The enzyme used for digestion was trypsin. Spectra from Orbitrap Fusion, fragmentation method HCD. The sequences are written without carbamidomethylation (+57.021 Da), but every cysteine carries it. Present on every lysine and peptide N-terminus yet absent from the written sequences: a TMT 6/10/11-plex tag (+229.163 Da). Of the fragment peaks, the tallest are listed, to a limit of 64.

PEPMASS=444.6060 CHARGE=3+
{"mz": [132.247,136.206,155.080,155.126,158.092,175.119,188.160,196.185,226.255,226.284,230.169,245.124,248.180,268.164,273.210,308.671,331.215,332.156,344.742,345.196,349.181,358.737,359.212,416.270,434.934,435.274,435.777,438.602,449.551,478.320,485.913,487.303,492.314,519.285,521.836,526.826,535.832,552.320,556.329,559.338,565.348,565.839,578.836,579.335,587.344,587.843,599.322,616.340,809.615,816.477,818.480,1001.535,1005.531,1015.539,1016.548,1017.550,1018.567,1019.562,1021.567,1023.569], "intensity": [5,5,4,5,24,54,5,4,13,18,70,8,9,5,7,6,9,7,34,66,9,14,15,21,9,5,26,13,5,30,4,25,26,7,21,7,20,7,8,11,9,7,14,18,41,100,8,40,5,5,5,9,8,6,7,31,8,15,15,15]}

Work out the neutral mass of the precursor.
A neutral mass of 1330.796 Da follows from (m/z − 1.00728) × 3.

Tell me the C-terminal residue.
Arginine (R).

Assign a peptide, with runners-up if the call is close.
EKPGLSSR
Probability correct: 99%
Alternatives: none

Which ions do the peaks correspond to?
{"y1": 175.12, "y3": 349.18, "y5": 519.29, "y6": 616.34, "y6++": 308.67, "y7++": 487.30, "b1": 359.21, "b2++": 358.74, "b4++": 435.78, "b5++": 492.31, "b6++": 535.83, "y1-NH3": 158.09, "y2-NH3": 245.12, "y3-NH3": 332.16, "b6-H2O++": 526.83, "a1": 331.22, "parent-H2O+++": 438.60, "int. PGL": 268.16, "cleaved tag": 230.17}

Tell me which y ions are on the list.
y1, y3, y5, y6 and y7.

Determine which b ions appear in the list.
b1, b2, b4, b5 and b6.

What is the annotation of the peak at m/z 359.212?
m/z 359.212 is assigned as b1, that is, the first residue (E), charge 1+.

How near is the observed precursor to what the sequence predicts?
The mass error is -1.0 ppm, as the calculated m/z is 444.6064.